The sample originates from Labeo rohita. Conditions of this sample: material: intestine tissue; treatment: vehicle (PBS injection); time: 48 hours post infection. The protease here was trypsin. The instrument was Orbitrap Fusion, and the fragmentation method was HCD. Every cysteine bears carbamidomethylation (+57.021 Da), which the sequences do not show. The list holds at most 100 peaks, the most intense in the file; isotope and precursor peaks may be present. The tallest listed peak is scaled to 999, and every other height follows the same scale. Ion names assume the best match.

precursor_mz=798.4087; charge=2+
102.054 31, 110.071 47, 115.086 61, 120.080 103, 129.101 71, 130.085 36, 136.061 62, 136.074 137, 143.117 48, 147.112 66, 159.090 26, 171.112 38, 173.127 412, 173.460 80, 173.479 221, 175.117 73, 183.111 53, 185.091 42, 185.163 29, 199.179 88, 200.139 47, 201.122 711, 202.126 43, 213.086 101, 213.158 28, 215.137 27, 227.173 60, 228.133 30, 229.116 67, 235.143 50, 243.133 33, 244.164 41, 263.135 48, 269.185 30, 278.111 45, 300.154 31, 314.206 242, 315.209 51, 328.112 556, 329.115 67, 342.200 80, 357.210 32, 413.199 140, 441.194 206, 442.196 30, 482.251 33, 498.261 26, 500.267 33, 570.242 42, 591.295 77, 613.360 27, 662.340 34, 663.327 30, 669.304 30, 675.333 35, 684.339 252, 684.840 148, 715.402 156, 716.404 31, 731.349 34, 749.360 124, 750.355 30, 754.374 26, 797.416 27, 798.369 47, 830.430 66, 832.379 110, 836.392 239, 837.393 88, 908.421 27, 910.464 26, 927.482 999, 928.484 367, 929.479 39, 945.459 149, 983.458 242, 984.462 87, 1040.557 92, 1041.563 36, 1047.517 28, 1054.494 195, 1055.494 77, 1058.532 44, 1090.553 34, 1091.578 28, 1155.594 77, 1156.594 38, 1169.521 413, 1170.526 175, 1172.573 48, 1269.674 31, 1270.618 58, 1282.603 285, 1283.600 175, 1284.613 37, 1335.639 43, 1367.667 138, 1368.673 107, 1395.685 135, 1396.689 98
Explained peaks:
| m/z | ion |
|---|---|
| 147.112 | y1 |
| 591.295 | y5 |
| 662.340 | y6 |
| 749.360 | y7 |
| 836.392 | y8 |
| 983.458 | y9 |
| 1054.494 | y10 |
| 1169.521 | y11 |
| 1282.603 | y12 |
| 1395.685 | y13 |
| 201.122 | b2 |
| 314.206 | b3 |
| 613.360 | b6 |
| 129.101 | y1-H2O |
| 130.085 | y1-NH3 |
| 357.210 | y3-H2O |
| 731.349 | y7-H2O |
| 183.111 | b2-H2O |
| 173.127 | a2 |
| 300.154 | int(LDA) |
| 342.200 | int(ILD) |
| 102.054 | imm E |
| 120.080 | imm F |
| 202.126 | b2 M+1 |
| 315.209 | b3 M+1 |
| 837.393 | y8 M+1 |
| 984.462 | y9 M+1 |
| 1055.494 | y10 M+1 |
| 1170.526 | y11 M+1 |
| 1283.600 | y12 M+1 |
| 1284.613 | y12 M+2 |
| 1396.689 | y13 M+1 |
Proposed sequence: TVILDAFSSASEEVK, 99%
Modifications: none | Chemical formula: C70H114N16O26 | Theoretical neutral mass: 1594.8090 Da | Bond coverage: 10 of 14 | Observed mass: 1594.803 Da | Order not fixed by the main ion series: T1-V2, S11-V14
Another precursor seems to contribute: EVPDDLPDGLEQLR/2 at m/z 798.40, with y1 175.117, b2 229.116, b4 441.194, b6 669.304, y6 715.402, y7 830.430, y8 927.482, y10 1155.594, y11 1270.618, y12 1367.667